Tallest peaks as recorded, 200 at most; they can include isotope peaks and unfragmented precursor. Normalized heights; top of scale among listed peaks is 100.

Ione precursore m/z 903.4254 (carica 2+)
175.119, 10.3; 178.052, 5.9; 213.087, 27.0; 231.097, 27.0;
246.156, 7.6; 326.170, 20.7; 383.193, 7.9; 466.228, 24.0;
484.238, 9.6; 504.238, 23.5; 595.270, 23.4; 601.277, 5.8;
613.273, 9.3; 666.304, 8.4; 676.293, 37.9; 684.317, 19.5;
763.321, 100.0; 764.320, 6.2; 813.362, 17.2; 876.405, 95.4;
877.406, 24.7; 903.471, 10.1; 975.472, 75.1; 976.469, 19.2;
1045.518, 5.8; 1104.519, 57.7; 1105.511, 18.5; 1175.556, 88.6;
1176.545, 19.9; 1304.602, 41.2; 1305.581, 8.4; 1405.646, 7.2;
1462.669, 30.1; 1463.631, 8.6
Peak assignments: 175.119: y1, 246.156: y2, 504.238: y4, 676.293: y6, 763.321: y7, 876.405: y8, 975.472: y9, 1104.519: y10, 1175.556: y11, 1304.602: y12, 1405.646: y13, 1462.669: y14, 231.097: b2, 213.087: b2-H2O, 326.170: b3-H2O, 383.193: b4-H2O, 484.238: b5-H2O, 684.317: b7-H2O, 813.362: b8-H2O, 764.320: y7+i, 877.406: y8+i, 976.469: y9+i
Sequence: ETLGTEAEVISGDEEAR
Reliability: 99%
PTMs: none
Molecular formula: C73H120N20O33
Theoretical neutral mass: 1804.8327 Da
Error: +2.0 ppm
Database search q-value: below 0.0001
Protein match: Ppx/GppA family phosphatase (RAM_42090, A0A9R0P638)
Protein positions: 103-119
Order not shown by the fragments: E1-T2, G12-D13

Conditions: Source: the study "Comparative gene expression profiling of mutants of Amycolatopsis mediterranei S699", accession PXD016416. Sample origin: Amycolatopsis mediterranei S699. Sample details: material: cells. Enzymatic digestion was performed using trypsin. Instrument for these spectra: Q Exactive.